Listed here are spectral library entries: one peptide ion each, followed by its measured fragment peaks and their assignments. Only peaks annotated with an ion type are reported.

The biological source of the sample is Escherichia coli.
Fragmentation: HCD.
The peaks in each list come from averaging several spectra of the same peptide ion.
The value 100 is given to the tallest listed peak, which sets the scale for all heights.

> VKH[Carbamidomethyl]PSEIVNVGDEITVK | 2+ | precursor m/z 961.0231
147.113 46 y1
173.128 16 int(TV-CO)
197.128 13 int(IT-H2O)
201.124 7 int(TV)
210.160 23 b2-H2O
215.139 12 int(IT)
228.170 8 b2
245.077 11 int(DE)
246.181 27 y2
292.140 51 int(H[Carbamidomethyl]P)
302.098 13 int(GDE)
327.202 5 int(IVN)
347.228 43 y3
394.256 10 a3
404.240 95 b3-H2O
422.251 42 b3
427.219 20 int(PSEI)
460.313 16 y4
526.287 13 int(PSEIV)
531.291 12 b9 2+
580.825 9 b10 2+
589.355 20 y5
640.329 12 int(PSEIVN)
666.849 15 b12 2+
704.381 5 y6
717.372 7 b6-H2O
722.370 5 b13-H2O 2+
731.370 21 b13 2+
735.377 10 b6
761.403 25 y7
829.431 24 b15-H2O 2+
830.450 11 b7-H2O
838.436 39 b15 2+
847.440 63 y15 2+
848.460 17 b7
860.471 9 y8
947.531 17 b8
974.514 14 y9
1061.571 16 b9
1073.581 11 y10
1160.640 14 b10
1332.688 10 b12
1402.739 13 y13
1461.730 12 b13
1499.795 100 y14
Probability correct: 98%

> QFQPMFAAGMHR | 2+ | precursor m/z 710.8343
101.071 36 a1
110.072 31 Imm-H
120.081 40 Imm-F
158.092 6 y1-NH3
175.119 62 y1
248.139 21 a2
258.124 20 b2-H2O
259.107 13 b2-NH3
276.134 23 b2
386.181 19 b3-H2O
387.165 19 b3-NH3
404.192 18 b3
484.216 7 b4-NH3
500.238 12 y4
509.240 9 y9 2+
571.278 15 y5
642.313 21 y6
701.832 14 precursor-H2O 2+
789.388 22 y7
920.424 10 y8
1000.451 5 y9-NH3
1017.474 100 y9
1145.537 14 y10
Probability correct: 99%

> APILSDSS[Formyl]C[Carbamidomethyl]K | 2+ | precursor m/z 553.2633
84.081 33 Imm-K-NH3
86.097 94 Imm-L/I
129.102 63 y1-H2O
130.086 19 y1-NH3
133.043 6 Imm-C(cam)
141.102 80 a2
147.113 31 y1
169.097 100 b2
183.149 86 int(PI-CO)
211.144 44 int(PI)
254.186 2 a3
264.170 5 b3-H2O
282.181 32 b3
289.133 2 y2-H2O
307.143 16 y2
324.228 10 int(PIL)
367.270 6 a4
395.265 7 b4
404.159 8 y3-H2O
422.170 2 y3
509.202 23 y4
517.744 6 y9 2+
624.229 14 y5
711.261 66 y6
806.334 3 y7-H2O
824.345 78 y7
937.428 25 y8
Probability correct: 95%

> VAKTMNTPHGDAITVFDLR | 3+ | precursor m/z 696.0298
171.112 4 b2
175.119 14 y1
244.092 4 int(GDA)
271.176 3 y2-NH3
288.203 100 y2
386.204 2 y3-NH3
403.230 5 y3
407.167 3 int(PHGD)
448.185 14 int(TMNT)
550.299 11 y4
622.326 14 y11 2+
649.367 5 y5
661.845 9 y12-H2O 2+
670.851 25 y12 2+
721.381 5 y13 2+
746.386 2 b7
750.414 15 y6
769.392 3 y14-H2O 2+
769.889 5 y14-NH3 2+
778.397 8 y14 2+
863.505 7 y7
885.436 9 y16-H2O 2+
885.935 14 y16-NH3 2+
894.441 74 y16 2+
934.535 14 y8
1049.563 8 y9
1106.584 32 y10
1243.644 13 y11
1340.696 45 y12
1441.740 3 y13
Probability correct: 99%